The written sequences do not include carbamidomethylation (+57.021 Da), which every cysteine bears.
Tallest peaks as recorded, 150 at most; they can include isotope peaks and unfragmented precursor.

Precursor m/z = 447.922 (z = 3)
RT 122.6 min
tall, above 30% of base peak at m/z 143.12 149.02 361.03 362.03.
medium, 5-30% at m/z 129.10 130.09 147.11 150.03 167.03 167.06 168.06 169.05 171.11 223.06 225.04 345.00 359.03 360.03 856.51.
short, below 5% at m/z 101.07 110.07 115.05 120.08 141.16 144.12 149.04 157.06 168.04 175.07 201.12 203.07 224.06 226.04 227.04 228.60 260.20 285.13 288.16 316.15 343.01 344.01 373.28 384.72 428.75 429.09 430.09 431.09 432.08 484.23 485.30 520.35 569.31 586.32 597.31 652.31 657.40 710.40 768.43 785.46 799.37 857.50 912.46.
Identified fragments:
143.12 → a2
171.11 → b2
147.11 → y1
129.10 → y1-H2O
130.09 → y1-NH3
856.51 → y7
316.15 → int ISD
657.40 → y5
485.30 → y8^2+
260.20 → y2
520.35 → y4
110.07 → H immonium
857.50 → y7 M+1
373.28 → y3
586.32 → y10^2+
144.12 → a2 M+1
785.46 → y6
768.43 → y6-NH3
484.23 → int AQHF
101.07 → Q immonium
120.08 → F immonium
428.75 → y7^2+
384.72 → y6-NH3^2+
Peptide call: GISDLAQHFLLK
Chance of being right: 0.99
Modified residues: none
Intensity explained: 24%
Bond coverage: 9 of 11
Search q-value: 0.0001
From protein: T-complex protein 1 subunit gamma (cct-3, Q9N4J8)
Precursor neutral mass: 1340.744 Da

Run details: Organism(s): Caenorhabditis elegans. Experimental condition: material: whole animals, neuronal proteins labelled by TurboID; genotype: pkc-1(nj3) loss of function; pan-neuronal TurboID; time: young adult; extract: streptavidin-enriched proteins, total peptides. Protein cleavage by trypsin. Mass spectrometer Q Exactive HF, fragmentation HCD.